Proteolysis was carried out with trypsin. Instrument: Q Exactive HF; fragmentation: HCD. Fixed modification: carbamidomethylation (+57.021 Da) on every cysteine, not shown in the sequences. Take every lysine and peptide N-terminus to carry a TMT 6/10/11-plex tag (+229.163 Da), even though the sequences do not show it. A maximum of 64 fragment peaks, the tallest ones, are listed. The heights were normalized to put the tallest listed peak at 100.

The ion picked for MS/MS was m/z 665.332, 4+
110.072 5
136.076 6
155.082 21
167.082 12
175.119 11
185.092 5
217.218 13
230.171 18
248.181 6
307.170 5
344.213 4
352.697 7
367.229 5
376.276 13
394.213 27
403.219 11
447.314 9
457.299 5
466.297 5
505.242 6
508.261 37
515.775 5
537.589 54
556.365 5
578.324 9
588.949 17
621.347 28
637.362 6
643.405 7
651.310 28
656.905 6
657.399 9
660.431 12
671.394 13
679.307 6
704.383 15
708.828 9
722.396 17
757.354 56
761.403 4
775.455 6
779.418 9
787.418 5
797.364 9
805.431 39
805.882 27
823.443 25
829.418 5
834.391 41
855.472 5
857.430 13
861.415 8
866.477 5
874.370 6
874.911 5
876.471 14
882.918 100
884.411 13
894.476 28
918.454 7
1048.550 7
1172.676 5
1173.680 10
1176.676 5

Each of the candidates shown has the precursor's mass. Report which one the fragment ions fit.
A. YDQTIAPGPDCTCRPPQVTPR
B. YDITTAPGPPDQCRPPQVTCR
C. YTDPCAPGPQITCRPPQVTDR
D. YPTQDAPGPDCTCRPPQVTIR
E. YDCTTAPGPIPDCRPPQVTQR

YDITTAPGPPDQCRPPQVTCR, listed as B. b and y ions matched to peaks: 2 for A, 17 for B, 1 for C, 1 for D and 2 for E.

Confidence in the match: 0.99
Interpreted peaks: y15(2+) = 882.918, y12(2+) = 757.354, y13(3+) = 537.589, y14(2+) = 834.391, b5-H2O = 805.431, b2 = 508.261, b3 = 621.347, b6 = 894.476, y10(2+) = 651.310, y13(2+) = 805.882, b5 = 823.443, internal PG = 155.082, tag ion = 230.171, y15(3+) = 588.949, b4 = 722.396, b4-H2O = 704.383, b6-H2O = 876.471, y7 = 857.430, y1 = 175.119, y11(2+) = 708.828, y13-NH3(2+) = 797.364, b8 = 1048.550, Y immonium = 136.076, y12(3+) = 505.242